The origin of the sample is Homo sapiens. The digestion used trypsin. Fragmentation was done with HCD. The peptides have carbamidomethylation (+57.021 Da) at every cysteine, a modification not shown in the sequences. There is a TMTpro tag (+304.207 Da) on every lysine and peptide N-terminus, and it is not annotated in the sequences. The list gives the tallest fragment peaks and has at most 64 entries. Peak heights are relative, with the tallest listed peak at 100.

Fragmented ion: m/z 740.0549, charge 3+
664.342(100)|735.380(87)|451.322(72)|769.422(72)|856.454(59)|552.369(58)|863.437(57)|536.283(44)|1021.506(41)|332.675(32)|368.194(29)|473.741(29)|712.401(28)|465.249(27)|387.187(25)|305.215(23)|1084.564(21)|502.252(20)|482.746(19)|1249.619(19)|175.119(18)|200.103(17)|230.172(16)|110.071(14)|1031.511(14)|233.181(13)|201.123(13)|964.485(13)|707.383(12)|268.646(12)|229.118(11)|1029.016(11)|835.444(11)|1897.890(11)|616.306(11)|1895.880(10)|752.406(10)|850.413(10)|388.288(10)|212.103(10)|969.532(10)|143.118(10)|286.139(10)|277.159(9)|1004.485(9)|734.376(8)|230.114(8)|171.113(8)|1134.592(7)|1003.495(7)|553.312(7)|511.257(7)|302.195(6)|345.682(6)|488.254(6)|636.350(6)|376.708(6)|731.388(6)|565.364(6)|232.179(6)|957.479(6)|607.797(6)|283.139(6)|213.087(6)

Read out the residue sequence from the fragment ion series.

Precursor m/z 740.0549, charge 3+, neutral mass 2217.143 Da.

With water plus a proton (19.018) as the starting point, the y ladder from the C-terminus reads:
y1 451.322: +432.304 = K(+304.21)
y2 552.369: +101.047 = T
y3 712.401: +160.032 = C(+57.02)
y4 769.422: +57.021 = G
y5 856.454: +87.032 = S
y6 969.532: +113.078 = L/I
y7 1084.564: +115.032 = D
Taking the last y ion from MH+ leaves 1133.59 = residues left unassigned

Here is the b series, read from the N-terminus and starting from a proton (1.007):
b1 465.249: +464.242 = C(+57.02) with the terminal +304.21
b2 536.283: +71.034 = A
b3 664.342: +128.059 = Q
b4 735.380: +71.038 = A
b5 863.437: +128.057 = Q
b6 964.485: +101.048 = T
b7 1021.506: +57.021 = G
b8 1134.592: +113.086 = L/I
b9 1249.619: +115.027 = D

Peptide: CAQAQTGIDLSGCTK | calculated mass: 2217.138 Da. The ladders do not distinguish L from I.

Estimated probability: 0.99
Peak annotations:
664.342 b3
735.380 b4
451.322 y1
769.422 y4
856.454 y5
552.369 y2
863.437 b5
536.283 b2
1021.506 b7
712.401 y3
465.249 b1
387.187 int(TGID)
305.215 intact tag
1084.564 y7
1249.619 b9
200.103 int(AQ)
201.123 int(LS)
964.485 b6
707.383 a4
229.118 int(ID)
835.444 a5
212.103 int(QT-18)
969.532 y6
143.118 int(GI-28)
286.139 int(GID)
1004.485 b7-17
734.376 p-17^3
230.114 int(QT)
171.113 int(GI)
1134.592 b8
1003.495 b7-18
636.350 a3